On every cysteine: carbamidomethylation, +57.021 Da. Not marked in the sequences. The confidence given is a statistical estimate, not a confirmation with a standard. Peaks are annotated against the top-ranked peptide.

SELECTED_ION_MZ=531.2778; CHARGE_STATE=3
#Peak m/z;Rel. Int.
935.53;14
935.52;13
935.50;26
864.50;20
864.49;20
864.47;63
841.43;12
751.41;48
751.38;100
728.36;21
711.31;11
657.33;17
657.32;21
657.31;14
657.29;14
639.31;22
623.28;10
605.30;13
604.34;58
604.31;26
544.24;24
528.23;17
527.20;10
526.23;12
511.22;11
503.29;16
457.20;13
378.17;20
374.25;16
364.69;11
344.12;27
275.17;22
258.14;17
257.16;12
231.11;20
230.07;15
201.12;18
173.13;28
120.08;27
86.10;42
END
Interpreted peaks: 86.10 is imm. L/I, 120.08 is imm. F, 173.13 is a2, 201.12 is b2, 257.16 is y2-18, 258.14 is y2-17, 275.17 is y2, 374.25 is y3, 378.17 is int(FTE), 526.23 is b5-18, 527.20 is b5-17, 544.24 is b5, 604.34 is y5, 639.31 is b6-18, 657.32 is b6, 728.36 is b7, 751.38 is y6, 841.43 is b8, 864.49 is y7, 935.52 is y8
Leading candidate: SINDNIAIFTEVQK [99%]
Mods: none | Calculated mass: 1590.8253 Da | Precursor mass error: -8.6 ppm | Protein: Cytoskeleton-associated protein 4 (CKAP4, Q07065) | Taxon: Homo sapiens | Measured neutral mass: 1590.812 Da | Stretches of unproven order: S1-I2, N3-N5, T10-E11, Q13-K14

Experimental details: The sample was obtained from Homo sapiens. Tryptic peptides from 4 µg cell lysate, injected onto 2 m monolithic silica C18 capillary column (100 µm i.d.), 8 h gradient at 500 nL/min, TripleTOF 5600. Recorded for this sample: material: induced pluripotent stem cells; strain: 32R1-P32. Enzyme: trypsin. The mass spectrometer used for acquisition was TripleTOF 5600.